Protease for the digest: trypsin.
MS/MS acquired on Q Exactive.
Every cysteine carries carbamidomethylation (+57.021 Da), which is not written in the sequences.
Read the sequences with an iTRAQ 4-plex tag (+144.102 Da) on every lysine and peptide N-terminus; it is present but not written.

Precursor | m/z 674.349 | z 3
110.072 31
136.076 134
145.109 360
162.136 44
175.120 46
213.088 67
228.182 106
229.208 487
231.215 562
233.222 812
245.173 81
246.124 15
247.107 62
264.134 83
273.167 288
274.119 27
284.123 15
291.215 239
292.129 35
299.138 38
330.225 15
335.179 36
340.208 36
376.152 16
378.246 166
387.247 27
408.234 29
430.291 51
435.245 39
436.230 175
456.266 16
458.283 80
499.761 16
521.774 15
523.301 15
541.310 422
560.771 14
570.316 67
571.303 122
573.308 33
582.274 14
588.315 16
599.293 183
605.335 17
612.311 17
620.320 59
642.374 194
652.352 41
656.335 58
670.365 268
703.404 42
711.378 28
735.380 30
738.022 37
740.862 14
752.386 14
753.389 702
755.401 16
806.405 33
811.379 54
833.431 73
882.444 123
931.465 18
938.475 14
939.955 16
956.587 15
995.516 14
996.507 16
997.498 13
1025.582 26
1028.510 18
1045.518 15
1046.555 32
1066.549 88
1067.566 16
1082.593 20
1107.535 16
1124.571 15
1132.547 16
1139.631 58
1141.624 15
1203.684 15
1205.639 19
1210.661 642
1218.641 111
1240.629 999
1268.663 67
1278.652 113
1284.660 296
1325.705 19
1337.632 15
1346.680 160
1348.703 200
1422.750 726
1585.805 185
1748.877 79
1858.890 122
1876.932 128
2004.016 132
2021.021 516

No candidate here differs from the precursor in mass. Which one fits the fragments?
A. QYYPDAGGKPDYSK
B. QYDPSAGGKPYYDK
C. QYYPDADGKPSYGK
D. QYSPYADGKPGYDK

Option A, QYYPDAGGKPDYSK. Count of matched b and y ions: 20 for A, 5 for B, 12 for C and 6 for D.

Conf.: confident, 99%
Fragment matches: 136.076 is imm Y | 145.109 is intact tag | 213.088 is PD internal | 245.173 is a1+ | 273.167 is b1+ | 284.123 is PDA internal | 291.215 is y1+ | 330.225 is GK internal | 376.152 is YPD internal | 378.246 is y2+ | 387.247 is GGK internal | 408.234 is a2+ | 436.230 is b2+ | 458.283 is AGGK internal | 523.301 is y3-H2O+ | 541.310 is y3+ | 570.316 is y8++ | 571.303 is a3+ | 582.274 is b3-NH3+ | 599.293 is b3+ | 656.335 is y4+ | 670.365 is PDAGGK internal | 735.380 is y5-H2O+ | 740.862 is b11++ | 753.389 is y5+ | 811.379 is b5+ | 1025.582 is y6+ | 1082.593 is y7+ | 1139.631 is y8+ | 1210.661 is y9+ | 1268.663 is b9+ | 1325.705 is y10+ | 1422.750 is y11+ | 1585.805 is y12+ | 1748.877 is y13+ | 2021.021 is precursor+